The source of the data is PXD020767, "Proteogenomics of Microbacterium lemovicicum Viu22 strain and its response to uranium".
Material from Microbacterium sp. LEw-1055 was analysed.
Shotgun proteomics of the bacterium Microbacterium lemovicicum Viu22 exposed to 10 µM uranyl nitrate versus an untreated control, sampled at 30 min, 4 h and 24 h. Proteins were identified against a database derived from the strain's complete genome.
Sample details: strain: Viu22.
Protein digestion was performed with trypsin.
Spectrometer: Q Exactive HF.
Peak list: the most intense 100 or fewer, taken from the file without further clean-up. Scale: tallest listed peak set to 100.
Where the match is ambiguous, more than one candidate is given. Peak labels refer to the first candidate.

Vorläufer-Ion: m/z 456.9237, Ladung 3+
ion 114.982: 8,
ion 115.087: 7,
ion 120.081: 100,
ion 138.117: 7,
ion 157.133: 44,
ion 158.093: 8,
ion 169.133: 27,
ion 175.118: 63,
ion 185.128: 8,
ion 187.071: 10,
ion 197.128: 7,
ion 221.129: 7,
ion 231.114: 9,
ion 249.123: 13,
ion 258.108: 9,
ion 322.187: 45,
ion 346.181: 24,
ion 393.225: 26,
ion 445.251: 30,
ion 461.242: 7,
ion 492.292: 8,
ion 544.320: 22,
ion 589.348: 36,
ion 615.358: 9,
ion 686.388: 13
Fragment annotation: 157.133 = a2+; 158.093 = y1-NH3+; 175.118 = y1+; 185.128 = b2+; 187.071 = internal DA; 258.108 = internal DAA; 346.181 = y3+; 445.251 = y4+; 544.320 = y5+; 615.358 = y6+; 686.388 = y7+
Proposed peptide: ALDAAIQAAVVGNR
Reliability: 0.99
Alternative assignments: none
Elemental formula: C58H101N19O19 | Matched intensity: 44% | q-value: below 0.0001 | Observed mass: 1367.749 Da